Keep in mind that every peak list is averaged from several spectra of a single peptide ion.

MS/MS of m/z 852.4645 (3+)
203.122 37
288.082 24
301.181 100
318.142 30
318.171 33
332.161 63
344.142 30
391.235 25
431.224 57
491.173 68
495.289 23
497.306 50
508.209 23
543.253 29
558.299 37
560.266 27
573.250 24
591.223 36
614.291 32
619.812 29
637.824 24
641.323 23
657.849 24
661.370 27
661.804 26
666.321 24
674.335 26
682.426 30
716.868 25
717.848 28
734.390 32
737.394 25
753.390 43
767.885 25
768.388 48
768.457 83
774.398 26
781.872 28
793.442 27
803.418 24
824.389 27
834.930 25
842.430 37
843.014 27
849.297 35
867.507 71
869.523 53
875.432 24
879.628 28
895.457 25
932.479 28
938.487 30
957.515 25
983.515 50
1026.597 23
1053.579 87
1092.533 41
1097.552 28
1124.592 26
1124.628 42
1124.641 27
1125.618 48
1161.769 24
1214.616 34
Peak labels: 301.181 y3+, 332.161 b3+, 431.224 b4+, 497.306 y5+, 661.370 y14-NH3++, 734.390 y15++, 768.457 y8+, 867.507 y9+, 957.515 b9-H2O+, 1053.579 y11+, 1124.628 y12+, 1125.618 y12+ isotope
First choice: TVMVPAFQTLETIAGEVSIAPVPGK (confidence 0.90)
Modifications: none
Chemical formula: C116H191N27O35S
Matched intensity: 30%

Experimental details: Species sampled: Zea mays. Fragmentation type: CID.